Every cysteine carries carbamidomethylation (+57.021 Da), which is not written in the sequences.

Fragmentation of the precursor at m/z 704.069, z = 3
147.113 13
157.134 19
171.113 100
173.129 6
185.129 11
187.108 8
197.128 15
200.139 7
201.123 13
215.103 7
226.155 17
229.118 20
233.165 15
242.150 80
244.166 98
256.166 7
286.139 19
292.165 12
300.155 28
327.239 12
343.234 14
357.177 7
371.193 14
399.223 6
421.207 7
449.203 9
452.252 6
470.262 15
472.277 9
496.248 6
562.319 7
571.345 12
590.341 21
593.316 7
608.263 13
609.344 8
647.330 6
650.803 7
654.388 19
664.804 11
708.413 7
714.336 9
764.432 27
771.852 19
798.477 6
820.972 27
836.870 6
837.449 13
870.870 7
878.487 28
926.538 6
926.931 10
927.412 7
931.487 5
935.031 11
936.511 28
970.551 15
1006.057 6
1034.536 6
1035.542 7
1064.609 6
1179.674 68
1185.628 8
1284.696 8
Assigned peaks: y_1 +K = 147.113, y_2 +P = 244.166, y_3 +V = 343.234, y_4 +E = 472.277, y_5 +V = 571.345, y_7 +NI = 798.477, y_8 +Q = 926.538, y_11 +PGV = 1179.674, y_11^2 = 590.341, y_12^2 +K = 654.388, y_14^2 +GY = 764.432, y_15^2 +L = 820.972, y_16^2 +D = 878.487, y_17^2 +L = 935.031, y_18^2 +A = 970.551, y_19^2 +A = 1006.057, b_2 +VA = 171.113, b_3 +A = 242.150, b_5 +LD = 470.262, y_2-H2O = 226.155, y_10-H2O = 1064.609, b_5-H2O = 452.252, int(AL-CO) = 157.134, int(AL) = 185.129, int(VP) = 197.128, int(LD-CO) = 201.123, int(LD) = 229.118, int(AAL) = 256.166, int(DLG) = 286.139, int(YK) = 292.165, int(ALD) = 300.155, int(AALD) = 371.193, int(LDLG) = 399.223, int(DLGY) = 449.203, int(PGVQN) = 496.248
Rank 1: VAALDLGYKPGVQNIVEVPK (secure)
PTMs: none
Monoisotopic mass: 2109.1834 Da
Bonds covered: 15 of 19
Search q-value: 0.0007
Specificity: one end was not made by the enzyme
Order taken from the database: G7-Y8, P10-V12, N14-I15

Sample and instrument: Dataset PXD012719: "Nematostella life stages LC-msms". Species: Nematostella vectensis. Proteins were proteolysed with trypsin. Which instrument and fragmentation? Q Exactive and HCD.